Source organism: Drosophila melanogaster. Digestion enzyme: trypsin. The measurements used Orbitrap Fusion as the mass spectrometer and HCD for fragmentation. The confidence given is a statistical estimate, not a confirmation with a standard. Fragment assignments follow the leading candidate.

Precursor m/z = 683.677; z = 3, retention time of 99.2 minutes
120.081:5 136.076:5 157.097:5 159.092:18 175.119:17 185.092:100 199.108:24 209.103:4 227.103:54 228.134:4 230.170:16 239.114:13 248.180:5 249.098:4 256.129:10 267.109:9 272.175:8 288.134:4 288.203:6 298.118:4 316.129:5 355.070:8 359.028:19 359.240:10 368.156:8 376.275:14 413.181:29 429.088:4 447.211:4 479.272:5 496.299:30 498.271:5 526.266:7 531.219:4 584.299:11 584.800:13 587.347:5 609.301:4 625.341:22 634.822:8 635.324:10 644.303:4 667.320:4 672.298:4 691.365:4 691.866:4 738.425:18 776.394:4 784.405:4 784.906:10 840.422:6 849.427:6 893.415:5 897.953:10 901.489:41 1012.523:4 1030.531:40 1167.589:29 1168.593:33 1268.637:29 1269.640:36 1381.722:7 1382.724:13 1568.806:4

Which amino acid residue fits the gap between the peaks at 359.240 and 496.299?
Gap: 137.059 | Match: histidine (H) | Residue mass: 137.059

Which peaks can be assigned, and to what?
136.076 (Imm-Y); 157.097 (a2); 159.092 (Imm-W); 175.119 (y1); 185.092 (b2); 199.108 (int(PE-CO)); 209.103 (int(HA)); 227.103 (int(PE)); 228.134 (a3); 239.114 (int(TH)); 249.098 (int(HE-H2O)); 256.129 (b3); 267.109 (int(HE)); 288.134 (int(EW-CO)); 288.203 (y2); 298.118 (int(EW-H2O)); 316.129 (int(EW)); 359.240 (y3); 368.156 (int(THE)); 413.181 (int(PEW)); 479.272 (y4-NH3); 496.299 (y4); 526.266 (int(PEWL)); 531.219 (int(THEY)); 584.299 (y9(2+)); 584.800 (y9(2+) M+1); 625.341 (y5); 634.822 (y10(2+)); 635.324 (y10(2+) M+1); 691.365 (y11(2+)); 691.866 (y11(2+) M+1); 738.425 (y6); 784.405 (y12(2+)); 901.489 (y7); 1012.523 (y8-H2O); 1030.531 (y8); 1167.589 (y9); 1168.593 (y9 M+1); 1268.637 (y10); 1269.640 (y10 M+1); 1381.722 (y11)

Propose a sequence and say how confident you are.
[+42.0106]-AAAPEWLTHEYIEHALR, near certain

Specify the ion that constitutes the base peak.
m/z 185.092: b2, the first 2 residues (AA), charge 1+.

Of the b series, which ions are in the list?
b2 and b3.

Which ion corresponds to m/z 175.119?
Ion: y1. m/z: 175.119. Corresponds to the last residue (R), charge 1+.

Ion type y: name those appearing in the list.
y1, y2, y3, y4, y5, y6, y7, y8, y9, y10, y11 and y12.